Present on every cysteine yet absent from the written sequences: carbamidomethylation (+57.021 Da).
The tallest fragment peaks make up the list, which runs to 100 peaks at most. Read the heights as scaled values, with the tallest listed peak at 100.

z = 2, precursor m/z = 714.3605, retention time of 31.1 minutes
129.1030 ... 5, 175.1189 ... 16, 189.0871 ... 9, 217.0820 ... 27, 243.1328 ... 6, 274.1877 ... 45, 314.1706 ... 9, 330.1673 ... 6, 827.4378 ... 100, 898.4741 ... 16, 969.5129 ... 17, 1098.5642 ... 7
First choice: SELEAAPAGAAADVR
Estimated confidence: firm
Competing matches: none
PTMs: none | Elemental formula: C59H98N18O23 | Theoretical neutral mass: 1426.7052 Da | Matched intensity: 98% | Neutral mass: 1426.706 Da | Residues whose order the peaks leave open: S1-E2, P7-D13
Explained peaks: 827.4378: y9 | 274.1877: y2 | 217.0820: b2 | 969.5129: y11 | 175.1189: y1 | 898.4741: y10 | 189.0871: a2 | 314.1706: int. LEA | 1098.5642: y12 | 330.1673: b3 | 243.1328: int. EL

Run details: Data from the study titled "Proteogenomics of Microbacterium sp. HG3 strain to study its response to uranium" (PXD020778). The biological material was derived from Microbacterium sp. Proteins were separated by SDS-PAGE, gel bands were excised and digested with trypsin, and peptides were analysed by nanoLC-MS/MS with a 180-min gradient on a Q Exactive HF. Conditions of this sample: strain: HG3. Proteins were digested with trypsin. For these measurements the instrument was Q Exactive HF.